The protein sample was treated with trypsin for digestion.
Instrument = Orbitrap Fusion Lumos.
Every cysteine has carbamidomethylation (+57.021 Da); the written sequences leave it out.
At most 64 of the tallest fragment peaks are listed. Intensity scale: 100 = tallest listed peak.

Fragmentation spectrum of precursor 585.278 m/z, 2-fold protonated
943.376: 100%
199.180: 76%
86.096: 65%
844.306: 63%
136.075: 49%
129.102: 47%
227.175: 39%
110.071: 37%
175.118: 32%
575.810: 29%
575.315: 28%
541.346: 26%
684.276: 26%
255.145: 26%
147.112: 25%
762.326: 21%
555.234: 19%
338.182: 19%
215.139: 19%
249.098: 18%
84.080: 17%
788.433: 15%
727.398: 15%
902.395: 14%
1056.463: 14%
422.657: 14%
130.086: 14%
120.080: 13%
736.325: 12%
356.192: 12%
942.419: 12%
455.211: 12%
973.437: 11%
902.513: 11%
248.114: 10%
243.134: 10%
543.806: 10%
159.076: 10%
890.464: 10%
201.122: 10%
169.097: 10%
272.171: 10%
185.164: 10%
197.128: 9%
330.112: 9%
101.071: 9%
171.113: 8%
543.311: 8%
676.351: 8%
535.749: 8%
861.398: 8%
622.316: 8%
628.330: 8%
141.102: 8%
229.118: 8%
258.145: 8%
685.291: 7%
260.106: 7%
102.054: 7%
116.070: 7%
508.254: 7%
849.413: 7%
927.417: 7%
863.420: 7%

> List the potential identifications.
{"IIVCEYCGR": "99%"}

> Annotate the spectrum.
86.096 (L/I immonium), 102.054 (E immonium), 136.075 (Y immonium), 175.118 (y1), 199.180 (a2), 227.175 (b2), 260.106 (VC internal), 422.657 (y6²⁺), 555.234 (y4), 684.276 (y5), 844.306 (y6), 943.376 (y7), 1056.463 (y8)
Likely also present: VGDKVEVYVENQEDK (3+, m/z 584.29): 147.112 (y1), 628.330 (b6), 727.398 (b7), 762.326 (y6), 861.398 (y7), 890.464 (b8)